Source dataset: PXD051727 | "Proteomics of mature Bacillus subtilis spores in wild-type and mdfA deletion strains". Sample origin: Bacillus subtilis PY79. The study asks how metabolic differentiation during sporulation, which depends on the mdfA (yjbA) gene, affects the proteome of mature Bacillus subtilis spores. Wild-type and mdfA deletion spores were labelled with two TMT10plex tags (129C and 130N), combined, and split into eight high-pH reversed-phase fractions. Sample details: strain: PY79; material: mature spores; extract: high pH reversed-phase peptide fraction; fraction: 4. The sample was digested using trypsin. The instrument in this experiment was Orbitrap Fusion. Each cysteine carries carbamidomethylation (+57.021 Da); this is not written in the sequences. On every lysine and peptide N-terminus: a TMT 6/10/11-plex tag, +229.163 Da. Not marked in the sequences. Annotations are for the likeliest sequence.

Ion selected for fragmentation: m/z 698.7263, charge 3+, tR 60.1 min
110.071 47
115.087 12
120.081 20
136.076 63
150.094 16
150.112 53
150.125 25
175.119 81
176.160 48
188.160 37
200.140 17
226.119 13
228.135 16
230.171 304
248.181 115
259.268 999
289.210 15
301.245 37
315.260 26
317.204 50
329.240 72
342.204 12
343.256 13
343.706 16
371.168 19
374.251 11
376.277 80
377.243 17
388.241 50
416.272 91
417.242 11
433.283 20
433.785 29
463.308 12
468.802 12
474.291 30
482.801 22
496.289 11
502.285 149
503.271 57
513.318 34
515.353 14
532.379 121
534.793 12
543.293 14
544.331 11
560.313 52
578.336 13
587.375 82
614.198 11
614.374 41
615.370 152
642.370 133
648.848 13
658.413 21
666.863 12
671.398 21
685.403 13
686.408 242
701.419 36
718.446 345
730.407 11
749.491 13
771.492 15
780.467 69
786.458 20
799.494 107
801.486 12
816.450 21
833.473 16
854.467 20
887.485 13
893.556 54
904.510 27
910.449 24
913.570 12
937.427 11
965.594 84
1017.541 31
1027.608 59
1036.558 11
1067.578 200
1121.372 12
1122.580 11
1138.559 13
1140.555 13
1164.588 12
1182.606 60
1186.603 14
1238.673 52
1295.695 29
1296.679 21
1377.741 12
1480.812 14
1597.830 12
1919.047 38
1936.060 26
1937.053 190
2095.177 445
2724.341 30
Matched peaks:
- y(1) +R, 175.12
- y(2) +K, 532.38
- y(4) +GE, 718.45
- y(5) +D, 833.47
- y(5)++, 417.24
- y(6) +A, 904.51
- y(7) +Y, 1067.58
- y(8) +N(deam), 1182.61
- y(9) +I, 1295.70
- b(1) +S, 317.20
- b(2) +A, 388.24
- b(3) +N, 502.29
- b(4) +I, 615.37
- b(5) +A, 686.41
- b(6) +L, 799.49
- b(8) +IN(deam), 1027.61
- y(2)-NH3, 515.35
- y(4)-NH3, 701.42
- y(5)-NH3, 816.45
- y(6)-NH3, 887.49
- y(8)-H2O, 1164.59
- a(1), 289.21
- a(3), 474.29
- a(4), 587.38
- a(5), 658.41
- LIN(deam) internal, 342.20
- GEK internal, 544.33
- immonium Y, 136.08
- tag ion, 230.17
Peptide: SANIALIN(deam)YADGEKR
Est. probability: 99%
Modified residues: deamidation on N8 | Protein match: Large ribosomal subunit protein uL2 (rplB, P42919) | Taxon: Bacillus subtilis | Precursor neutral mass: 2093.157 Da